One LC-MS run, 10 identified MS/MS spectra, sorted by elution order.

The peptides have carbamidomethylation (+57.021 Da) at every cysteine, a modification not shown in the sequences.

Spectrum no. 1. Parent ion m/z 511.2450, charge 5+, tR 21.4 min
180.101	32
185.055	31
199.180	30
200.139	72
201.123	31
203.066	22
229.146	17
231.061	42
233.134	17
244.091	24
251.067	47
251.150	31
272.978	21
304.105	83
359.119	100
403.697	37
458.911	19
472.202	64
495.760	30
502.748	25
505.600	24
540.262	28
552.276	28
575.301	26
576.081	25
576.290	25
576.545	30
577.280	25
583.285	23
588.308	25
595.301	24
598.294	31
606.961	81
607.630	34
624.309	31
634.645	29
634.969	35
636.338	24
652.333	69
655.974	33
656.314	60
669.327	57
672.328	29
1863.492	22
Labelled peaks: y5 at 598.294; y6 +A at 669.327; y7 2+ +H at 403.697; y9 2+ +AL at 495.760; y11 2+ +QE at 624.309; y14 3+ +NEK at 540.262; y15 3+ +E at 583.285; y16 3+ +A at 606.961; y17 3+ +M[Oxidation] at 655.974; b2 +DD at 231.061; b3 +Q at 359.119; b4 +L at 472.202; a2 at 203.066
Peptide call: DDQLLM[Oxidation]AENEKQEALHAAHNEK as its M+2 isotope
Estimated confidence: 0.95
Chemical formula: C105H168N32O40S | Calculated mass: 2549.1816 Da | Backbone bonds with an ion: 12 of 21 | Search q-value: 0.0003 | Protein: Rootletin-like coiled-coil domain-containing protein (pdam_00009995, A0A3M6V0K0)

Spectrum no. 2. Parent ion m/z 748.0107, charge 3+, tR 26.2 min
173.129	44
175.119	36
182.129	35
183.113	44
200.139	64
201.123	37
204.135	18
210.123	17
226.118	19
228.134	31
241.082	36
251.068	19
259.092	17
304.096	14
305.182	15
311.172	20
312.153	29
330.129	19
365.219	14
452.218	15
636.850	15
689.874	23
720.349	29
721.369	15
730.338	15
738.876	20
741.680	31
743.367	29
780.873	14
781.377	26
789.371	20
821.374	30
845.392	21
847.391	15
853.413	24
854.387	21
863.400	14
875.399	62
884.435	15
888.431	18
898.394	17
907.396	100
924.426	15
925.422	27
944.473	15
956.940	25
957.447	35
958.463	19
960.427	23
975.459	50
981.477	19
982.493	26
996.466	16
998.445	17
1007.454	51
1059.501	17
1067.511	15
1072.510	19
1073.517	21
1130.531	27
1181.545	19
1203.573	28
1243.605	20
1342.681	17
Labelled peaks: y2 +GK at 204.135; y3 +T at 305.182; y4 +M[Oxidation] at 452.218; y9 at 981.477; y14 2+ at 821.374; y16 2+ +GD at 907.396; y17 2+ +V at 956.940; y18 2+ +T at 1007.454; b2 +QV at 228.134; y14-CH4SO 2+ at 789.371; y16-CH4SO 2+ at 875.399; y16-H2O 2+ at 898.394; y18-CH4SO 2+ at 975.459; y18-H2O 2+ at 998.445; b2-H2O at 210.123; b3-H2O at 311.172; b3-NH3 at 312.153; b17-NH3 2+ at 960.427; a2 at 200.139; precursor-H2O 3+ at 741.680; y17 2+ M+1 at 957.447
Peptide call: QVTVGDCNTERPGFLDM[Oxidation]TGK as its M+1 isotope
Estimated confidence: 0.90
Chemical formula: C92H149N27O34S2 | Calculated mass: 2240.0202 Da | Backbone bonds with an ion: 8 of 19 | Protein: ACB domain-containing protein (PMEA_00011354, A0AAU9WT36)

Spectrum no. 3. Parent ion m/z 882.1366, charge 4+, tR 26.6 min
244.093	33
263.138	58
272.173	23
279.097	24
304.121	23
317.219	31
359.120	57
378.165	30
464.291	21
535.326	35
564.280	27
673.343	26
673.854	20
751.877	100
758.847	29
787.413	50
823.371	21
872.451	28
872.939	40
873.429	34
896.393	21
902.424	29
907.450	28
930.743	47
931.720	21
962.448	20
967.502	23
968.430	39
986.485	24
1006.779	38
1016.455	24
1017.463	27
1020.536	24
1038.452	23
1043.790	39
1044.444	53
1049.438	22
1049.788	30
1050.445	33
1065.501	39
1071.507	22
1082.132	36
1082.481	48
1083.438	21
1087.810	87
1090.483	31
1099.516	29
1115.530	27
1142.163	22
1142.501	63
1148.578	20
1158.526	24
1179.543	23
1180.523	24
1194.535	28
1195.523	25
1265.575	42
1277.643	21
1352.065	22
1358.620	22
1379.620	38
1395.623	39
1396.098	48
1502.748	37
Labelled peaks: y3 +LGK at 317.219; y4 +F at 464.291; y5 +A at 535.326; y7 +HD at 787.413; y8 +D at 902.424; y9 +Y at 1065.501; y10 +E at 1194.535; y11 +A at 1265.575; y12 +N at 1379.620; y13 2+ +H at 758.847; y14 2+ +E at 823.371; y17 2+ +KEE at 1016.455; y19 2+ +HF at 1158.526; y22 2+ +EEE at 1352.065; y23 2+ +S at 1395.623; y23 3+ at 930.743; y24 3+ +L at 968.430; y25 3+ +D at 1006.779; y26 3+ +Q at 1049.438; y27 3+ +D at 1087.810; y28 3+ +Y at 1142.163; b2 +VY at 263.138; b3 +D at 378.165; int DQD at 359.120; y28 3+ M+1 at 1142.501
Peptide call: VYDQDLSEEEHFKEEEHNAEYDHDAFLGK as its M+2 isotope
Estimated confidence: 0.98
Chemical formula: C154H215N39O57 | Calculated mass: 3522.5124 Da | Backbone bonds with an ion: 20 of 28 | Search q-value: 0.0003

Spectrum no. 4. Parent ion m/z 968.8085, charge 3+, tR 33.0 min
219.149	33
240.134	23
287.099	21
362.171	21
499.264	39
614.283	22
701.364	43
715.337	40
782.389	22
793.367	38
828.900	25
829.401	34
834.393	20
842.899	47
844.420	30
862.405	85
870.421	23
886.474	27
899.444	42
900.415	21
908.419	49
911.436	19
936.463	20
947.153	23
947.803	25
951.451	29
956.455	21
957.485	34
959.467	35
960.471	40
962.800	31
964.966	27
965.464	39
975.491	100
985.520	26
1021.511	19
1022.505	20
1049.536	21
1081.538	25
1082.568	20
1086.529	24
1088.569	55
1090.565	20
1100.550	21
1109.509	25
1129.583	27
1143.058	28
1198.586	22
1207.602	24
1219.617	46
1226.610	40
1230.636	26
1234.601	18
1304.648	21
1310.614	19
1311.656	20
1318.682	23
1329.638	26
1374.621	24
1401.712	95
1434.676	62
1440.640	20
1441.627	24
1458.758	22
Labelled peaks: y5 at 499.264; y6 +D at 614.283; y7 +T at 715.337; y8 +F at 862.405; y9 +I at 975.491; y10 +I at 1088.569; y11 +M at 1219.617; y12 +V at 1318.682; y21 2+ at 1143.058; b3 +VFD at 362.171; b12 at 1374.621; b14 2+ +PN at 793.367; b15 2+ +V at 842.899; b16 2+ +M at 908.419; b17 2+ +I at 964.966; b18 2+ +I at 1021.511; b24 2+ at 1310.614; y9-H2O at 957.485; y22-NH3 2+ at 1198.586; b15-NH3 2+ at 834.393; b17-NH3 2+ at 956.455; b19-NH3 2+ at 1086.529; a2 at 219.149; precursor-NH3 3+ at 962.800; int NGD at 287.099; b17 2+ M+1 at 965.464
Peptide call: VFDEKNGDRPESPNVMIIFTDGGTHK as its M+1 isotope
Estimated confidence: 0.90
Chemical formula: C126H195N35O42S | Calculated mass: 2902.3920 Da | Backbone bonds with an ion: 12 of 25 | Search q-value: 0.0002

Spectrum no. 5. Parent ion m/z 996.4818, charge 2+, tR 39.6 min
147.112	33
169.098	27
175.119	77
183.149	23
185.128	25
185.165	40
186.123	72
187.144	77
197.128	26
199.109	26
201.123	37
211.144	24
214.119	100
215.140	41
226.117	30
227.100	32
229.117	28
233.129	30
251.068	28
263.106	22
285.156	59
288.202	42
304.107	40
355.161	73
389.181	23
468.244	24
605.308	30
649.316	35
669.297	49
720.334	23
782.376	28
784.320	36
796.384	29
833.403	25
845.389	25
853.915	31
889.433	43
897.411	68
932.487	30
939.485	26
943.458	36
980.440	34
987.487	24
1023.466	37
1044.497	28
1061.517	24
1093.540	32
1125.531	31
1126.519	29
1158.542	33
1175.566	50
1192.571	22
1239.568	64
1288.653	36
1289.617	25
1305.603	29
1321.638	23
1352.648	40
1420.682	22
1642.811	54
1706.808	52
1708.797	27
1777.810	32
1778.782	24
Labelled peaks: y1 +R at 175.119; y5 at 669.297; y6 +D at 784.320; y7 +L at 897.411; y9 +EV at 1125.531; y10 +N at 1239.568; y11 +L at 1352.648; y14 +PEQ at 1706.808; y14 2+ at 853.915; y15 +A at 1777.810; y15 2+ at 889.433; b2 +NV at 214.119; b3 +A at 285.156; y5-CH4SO at 605.308; y6-CH4SO at 720.334; y8-CH4SO at 932.487; y10-CH4SO at 1175.566; y11-CH4SO at 1288.653; y13-H2O 2+ at 796.384; y14-CH4SO at 1642.811; y14-NH3 2+ at 845.389; a2 at 186.123; int PEQ at 355.161; int PEQL at 468.244
Peptide call: NVAPEQLNEVLDAM[Oxidation]FER as its M+1 isotope
Estimated confidence: 0.99
Chemical formula: C85H135N23O30S | Calculated mass: 1989.9466 Da | Backbone bonds with an ion: 9 of 16 | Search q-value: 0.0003

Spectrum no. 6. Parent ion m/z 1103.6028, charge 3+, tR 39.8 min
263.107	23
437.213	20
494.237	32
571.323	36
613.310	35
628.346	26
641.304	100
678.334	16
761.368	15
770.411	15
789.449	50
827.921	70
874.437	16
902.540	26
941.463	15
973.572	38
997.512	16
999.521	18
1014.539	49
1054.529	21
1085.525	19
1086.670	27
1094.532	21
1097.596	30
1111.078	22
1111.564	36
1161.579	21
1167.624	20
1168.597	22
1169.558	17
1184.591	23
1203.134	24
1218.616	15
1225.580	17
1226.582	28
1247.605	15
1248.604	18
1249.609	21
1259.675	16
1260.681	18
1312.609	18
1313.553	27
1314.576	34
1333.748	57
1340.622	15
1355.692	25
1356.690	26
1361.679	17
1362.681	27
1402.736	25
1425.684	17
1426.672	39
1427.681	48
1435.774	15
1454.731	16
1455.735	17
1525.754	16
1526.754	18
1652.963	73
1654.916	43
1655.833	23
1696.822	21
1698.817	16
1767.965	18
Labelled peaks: y8 at 789.449; y9 +I at 902.540; y10 +A at 973.572; y11 +L at 1086.670; y16 at 1652.963; y17 +D at 1767.965; y26 2+ at 1333.748; y28 2+ +GF at 1435.774; b4 at 437.213; b5 +G at 494.237; b6 +F at 641.304; b12 at 1218.616; b14 +IA at 1402.736; b15 2+ +H at 770.411; b16 2+ +D at 827.921; b19 2+ +PEL at 997.512; b20 2+ +N at 1054.529; b21 2+ +L at 1111.078; b22 2+ +L at 1167.624; b23 2+ +A at 1203.134; b24 2+ +I at 1259.675; a6 at 613.310
Peptide call: AVEHGFPPKPSAIAHDPELNLLAIGTSNGLLK as its M+2 isotope
Estimated confidence: 0.90
Chemical formula: C150H240N40O44 | Calculated mass: 3305.7772 Da | Backbone bonds with an ion: 13 of 31 | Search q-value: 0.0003

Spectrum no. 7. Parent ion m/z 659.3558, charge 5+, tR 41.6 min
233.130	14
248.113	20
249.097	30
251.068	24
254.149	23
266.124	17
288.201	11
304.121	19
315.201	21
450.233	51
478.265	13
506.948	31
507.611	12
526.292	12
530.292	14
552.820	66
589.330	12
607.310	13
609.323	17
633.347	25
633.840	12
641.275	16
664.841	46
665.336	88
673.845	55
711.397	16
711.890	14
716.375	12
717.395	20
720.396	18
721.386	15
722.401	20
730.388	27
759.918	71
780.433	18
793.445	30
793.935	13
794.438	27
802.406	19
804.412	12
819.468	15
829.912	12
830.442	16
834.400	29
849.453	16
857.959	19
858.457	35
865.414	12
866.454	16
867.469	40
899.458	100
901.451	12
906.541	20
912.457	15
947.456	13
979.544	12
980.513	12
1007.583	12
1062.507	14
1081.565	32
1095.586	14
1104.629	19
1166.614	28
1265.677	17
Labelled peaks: y3 +PAK at 315.201; y5 +NT at 530.292; y7 +HI at 780.433; y8 +S at 867.469; y10 +DI at 1095.586; y11 +A at 1166.614; y12 +V at 1265.677; y12 2+ at 633.347; y14 2+ +GV at 711.397; y15 2+ +P at 759.918; y15 3+ at 506.948; b2 +QH at 266.124; b9 2+ at 478.265; b12 2+ +LYD at 673.845; b13 2+ +I at 730.388; y8-H2O at 849.453; y17-H2O 2+ at 858.457; b2-H2O at 248.113; b2-NH3 at 249.097; b8-H2O at 866.454; b10-NH3 2+ at 526.292; b12-H2O 2+ at 664.841; b12-NH3 2+ at 665.336; b13-H2O 2+ at 721.386; int PGV at 254.149
Peptide call: QHPAISHLALYDIVNTPGVVADISHINTPAK as its M+1 isotope
Estimated confidence: 0.85
Other contenders: QHPAISHLALYDIVN[Deamidated]TPGVVADISHINTPAK (prob. 0.05)
The 1 Da shift has two readings: isotope or deamidation.
Chemical formula: C148H235N41O44 | Calculated mass: 3290.7412 Da | Backbone bonds with an ion: 13 of 30 | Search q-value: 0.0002

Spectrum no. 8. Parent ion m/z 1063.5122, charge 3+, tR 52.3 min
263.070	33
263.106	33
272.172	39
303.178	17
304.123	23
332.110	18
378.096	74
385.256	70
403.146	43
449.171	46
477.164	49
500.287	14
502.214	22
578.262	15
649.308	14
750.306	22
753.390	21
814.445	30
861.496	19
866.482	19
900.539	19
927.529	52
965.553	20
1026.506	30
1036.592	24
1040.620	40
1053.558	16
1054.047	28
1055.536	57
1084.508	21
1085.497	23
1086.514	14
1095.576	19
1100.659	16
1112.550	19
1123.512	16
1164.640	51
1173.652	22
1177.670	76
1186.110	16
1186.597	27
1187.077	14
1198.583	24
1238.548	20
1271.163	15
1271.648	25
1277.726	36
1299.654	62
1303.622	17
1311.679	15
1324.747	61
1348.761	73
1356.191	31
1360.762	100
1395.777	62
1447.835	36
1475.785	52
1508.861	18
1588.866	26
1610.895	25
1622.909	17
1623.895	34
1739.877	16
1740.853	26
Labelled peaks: y3 +GAR at 303.178; y9 at 900.539; y11 +SL at 1100.659; y13 +PY at 1360.762; y14 +D at 1475.785; y15 +I at 1588.866; y20 2+ at 1055.536; y21 2+ +N at 1112.550; y22 2+ +F at 1186.110; y24 2+ +GL at 1271.163; y25 2+ +G at 1299.654; y26 2+ +L at 1356.191; b2 +M[Oxidation]D at 263.070; b3 +D at 378.096; b4 +V at 477.164; a4 at 449.171
Peptide call: M[Oxidation]DDVLGGLFNPDDGHIDPYSLTQALAIGAR as its M+1 isotope
Estimated confidence: 0.90
Chemical formula: C139H215N37O47S | Calculated mass: 3186.5292 Da | Backbone bonds with an ion: 14 of 29 | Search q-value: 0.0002

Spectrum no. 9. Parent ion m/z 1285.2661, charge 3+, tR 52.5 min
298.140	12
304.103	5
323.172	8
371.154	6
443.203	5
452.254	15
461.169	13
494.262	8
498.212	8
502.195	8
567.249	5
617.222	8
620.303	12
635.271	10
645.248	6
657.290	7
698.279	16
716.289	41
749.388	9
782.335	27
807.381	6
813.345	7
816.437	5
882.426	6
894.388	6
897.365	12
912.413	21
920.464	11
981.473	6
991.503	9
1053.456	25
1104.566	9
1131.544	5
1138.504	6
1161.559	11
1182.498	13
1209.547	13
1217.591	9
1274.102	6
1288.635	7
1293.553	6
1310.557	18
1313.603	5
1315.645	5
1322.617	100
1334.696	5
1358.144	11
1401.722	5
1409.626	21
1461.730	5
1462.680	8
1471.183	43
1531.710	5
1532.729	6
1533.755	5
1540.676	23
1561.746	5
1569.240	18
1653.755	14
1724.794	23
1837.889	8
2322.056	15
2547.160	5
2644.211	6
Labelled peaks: y3 +CYR at 498.212; y4 +H at 635.271; y5 +F at 782.335; y6 +D at 897.365; y8 +GV at 1053.456; y9 +E at 1182.498; y10 +Q at 1310.557; y11 +V at 1409.626; y12 +M at 1540.676; y13 +L at 1653.755; y14 +A at 1724.794; y15 +I at 1837.889; y19 at 2322.056; y19 2+ at 1161.559; y21 +PQ at 2547.160; y21 2+ at 1274.102; y22 +P at 2644.211; y22 2+ at 1322.617; y23 2+ +A at 1358.144; y25 2+ +PE at 1471.183; y27 2+ +PV at 1569.240; b4 at 461.169; b6 +PS at 645.248; b7 +A at 716.289; b8 +P at 813.345; b9 +V at 912.413; b11 +PE at 1138.504; b12 +A at 1209.547; b15 +PPQ at 1531.710; y22-H2O 2+ at 1313.603; y25-NH3 2+ at 1462.680; b7-H2O at 698.279; b9-H2O at 894.388; int PEA at 298.140; int PPQ at 323.172; int DPSA at 371.154; int PSAPV at 452.254; int PVPEA at 494.262; int PEAPPQ at 620.303
Peptide call: MDVDPSAPVPEAPPQPNCLIALMVQEGVDFHCYR as its M+1 isotope
Estimated confidence: 0.99
Chemical formula: C168H258N44O52S4 | Calculated mass: 3851.7780 Da | Backbone bonds with an ion: 21 of 33 | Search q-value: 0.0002 | Protein: Uncharacterized protein (pdam_00000503, A0A3M6TYH7)

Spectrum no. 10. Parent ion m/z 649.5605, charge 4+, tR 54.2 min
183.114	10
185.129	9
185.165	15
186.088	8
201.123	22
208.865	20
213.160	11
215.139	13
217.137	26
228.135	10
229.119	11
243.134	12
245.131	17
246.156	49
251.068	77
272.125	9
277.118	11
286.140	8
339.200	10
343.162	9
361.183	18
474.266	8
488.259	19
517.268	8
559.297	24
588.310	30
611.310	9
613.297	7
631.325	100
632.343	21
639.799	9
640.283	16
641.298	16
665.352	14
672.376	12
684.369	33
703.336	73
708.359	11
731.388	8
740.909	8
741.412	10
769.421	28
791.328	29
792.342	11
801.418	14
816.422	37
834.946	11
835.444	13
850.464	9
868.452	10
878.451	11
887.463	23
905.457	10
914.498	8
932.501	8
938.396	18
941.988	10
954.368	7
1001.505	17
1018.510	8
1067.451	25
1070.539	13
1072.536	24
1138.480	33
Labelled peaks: y2 +AR at 246.156; y3 +D at 361.183; y4 +I at 474.266; y5 +N at 588.310; y6 +D at 703.336; y7 +L at 816.422; y8 +A at 887.463; y9 +N at 1001.505; y10 +A at 1072.536; b6 at 791.328; b7 +F at 938.396; b8 +E at 1067.451; b9 +A at 1138.480; y5-NH3 2+ at 286.140; y6-H2O 2+ at 343.162; int GVA at 228.135; int DGV at 272.125
Peptide call: IYHDDFFEALDGVANALDNIDAR as its M+1 isotope
Estimated confidence: 0.99
Chemical formula: C115H168N30O39 | Calculated mass: 2593.2085 Da | Backbone bonds with an ion: 13 of 22 | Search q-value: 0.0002 | Protein: E1 ubiquitin-activating enzyme (pdam_00019099, A0A3M6UQS3)

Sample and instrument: Organism of origin: Pocillopora acuta. Experimental condition: material: whole larvae (pool of 10); time: planula larva. Peptides were generated by digestion with trypsin. Fragmentation: HCD; instrument: Q Exactive HF.